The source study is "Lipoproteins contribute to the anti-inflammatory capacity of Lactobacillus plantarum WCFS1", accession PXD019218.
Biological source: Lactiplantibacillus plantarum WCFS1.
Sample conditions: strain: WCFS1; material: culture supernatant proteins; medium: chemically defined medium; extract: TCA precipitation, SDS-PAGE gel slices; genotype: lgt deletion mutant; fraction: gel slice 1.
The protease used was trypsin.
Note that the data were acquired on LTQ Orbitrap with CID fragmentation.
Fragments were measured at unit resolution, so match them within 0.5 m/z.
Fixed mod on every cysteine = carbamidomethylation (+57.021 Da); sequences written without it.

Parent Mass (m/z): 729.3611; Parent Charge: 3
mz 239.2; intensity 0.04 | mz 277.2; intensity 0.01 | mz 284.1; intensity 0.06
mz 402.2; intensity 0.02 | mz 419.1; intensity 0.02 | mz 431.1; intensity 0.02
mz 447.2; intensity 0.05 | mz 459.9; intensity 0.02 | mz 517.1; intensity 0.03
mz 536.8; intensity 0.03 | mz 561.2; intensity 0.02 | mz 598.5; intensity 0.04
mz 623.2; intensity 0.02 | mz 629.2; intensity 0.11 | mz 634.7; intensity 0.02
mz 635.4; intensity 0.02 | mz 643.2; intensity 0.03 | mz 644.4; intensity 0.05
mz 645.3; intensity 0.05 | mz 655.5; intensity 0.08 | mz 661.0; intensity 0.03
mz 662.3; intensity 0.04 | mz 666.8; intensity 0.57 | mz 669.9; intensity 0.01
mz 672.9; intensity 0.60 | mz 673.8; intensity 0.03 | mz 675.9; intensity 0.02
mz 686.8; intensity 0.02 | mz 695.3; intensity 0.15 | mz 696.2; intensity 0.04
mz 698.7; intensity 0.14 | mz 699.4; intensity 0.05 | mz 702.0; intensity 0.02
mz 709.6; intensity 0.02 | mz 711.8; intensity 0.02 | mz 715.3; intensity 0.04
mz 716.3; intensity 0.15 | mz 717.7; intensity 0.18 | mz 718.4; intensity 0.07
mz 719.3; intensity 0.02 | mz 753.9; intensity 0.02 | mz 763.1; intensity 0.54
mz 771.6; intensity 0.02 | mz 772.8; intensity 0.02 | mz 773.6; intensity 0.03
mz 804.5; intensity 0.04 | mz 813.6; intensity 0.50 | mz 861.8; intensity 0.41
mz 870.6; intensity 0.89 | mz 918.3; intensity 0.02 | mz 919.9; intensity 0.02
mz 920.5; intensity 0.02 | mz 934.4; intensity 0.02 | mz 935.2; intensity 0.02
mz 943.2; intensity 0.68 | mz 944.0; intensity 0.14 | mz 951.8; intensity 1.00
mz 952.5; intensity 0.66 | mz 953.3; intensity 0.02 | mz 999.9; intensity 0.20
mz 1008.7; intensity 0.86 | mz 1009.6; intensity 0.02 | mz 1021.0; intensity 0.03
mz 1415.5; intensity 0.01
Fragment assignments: 643.2: y5, 459.9: y7++, 598.5: y9++, 655.5: y10++, 698.7: y11++, 763.1: y13++, 813.6: y14++, 870.6: y15++, 951.8: y16++, 1008.7: y17++, 672.9: y17+++, 284.1: b3, 447.2: b4, 561.2: b5, 662.3: b6, 634.7: b12++, 1415.5: b13, 718.4: y12-H2O++, 804.5: y14-H2O++, 629.2: y16-H2O+++, 644.4: b6-H2O, 645.3: b6-NH3, 715.3: b7-H2O, 716.3: b7-NH3, 999.9: y17-NH3++ or y17-H2O++
Likeliest peptide: GIIYNTAGSNYNFKYM[Oxidation]SVK (99%)
Elemental formula: C99H148N24O30S
Calculated monoisotopic mass: 2185.0514 Da
Mass error: +4.6 ppm
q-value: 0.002
Protein's organism: Lactiplantibacillus plantarum
Residues whose order the peaks leave open: G1-I2, A7-G8, Y11-N12, Y15-K19